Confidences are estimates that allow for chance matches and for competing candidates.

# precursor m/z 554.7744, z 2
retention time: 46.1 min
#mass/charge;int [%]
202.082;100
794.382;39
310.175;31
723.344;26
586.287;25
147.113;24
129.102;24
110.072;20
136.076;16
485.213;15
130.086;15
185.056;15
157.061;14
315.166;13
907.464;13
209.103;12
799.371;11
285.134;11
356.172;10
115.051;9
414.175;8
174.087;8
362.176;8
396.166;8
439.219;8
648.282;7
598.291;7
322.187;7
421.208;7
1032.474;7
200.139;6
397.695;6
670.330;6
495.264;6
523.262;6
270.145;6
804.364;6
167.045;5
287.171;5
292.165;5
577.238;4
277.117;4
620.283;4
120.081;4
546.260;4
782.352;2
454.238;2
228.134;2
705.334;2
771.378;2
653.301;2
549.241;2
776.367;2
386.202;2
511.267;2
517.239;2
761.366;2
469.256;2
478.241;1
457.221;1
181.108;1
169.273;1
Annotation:
110.07,immonium H
120.08,immonium F
129.10,y1-H2O
130.09,y1-NH3
136.08,immonium Y
147.11,y1
174.09,a2
181.11,AH-CO internal
185.06,b2-NH3
200.14,NI-CO internal
202.08,b2
209.10,AH internal
228.13,NI internal
277.12,FE internal
285.13,y4-NH3++
287.17,a3
292.17,y2-H2O
310.18,y2
315.17,b3
322.19,IAH internal
356.17,AHF internal
362.18,y5++
386.20,b4
396.17,HFE-H2O internal
397.70,y6++
414.18,HFE internal
421.21,y3-H2O
439.22,y3
454.24,y7++
469.26,IAHF internal
485.21,AHFE internal
495.26,a5
523.26,b5
546.26,parent-NH3++
577.24,HFEY internal
586.29,y4
653.30,b6-NH3
670.33,b6
705.33,y5-H2O
723.34,y5
771.38,a7
776.37,y6-H2O
782.35,b7-NH3
794.38,y6
799.37,b7
907.46,y7
Best candidate: SNIAHFEYK - confident, 99%
Bond coverage: 7 of 8
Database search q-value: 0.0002
Order not fixed by the main ion series: S1-N2

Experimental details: Sample species: Aedes aegypti aegypti. Conditions of this sample: material: eggshell from mature ovarian follicles; extract: 6 M guanidine hydrochloride extraction, gel band; time: 4 days after blood meal. Protein cleavage by trypsin. The instrument in this experiment was Q Exactive Plus.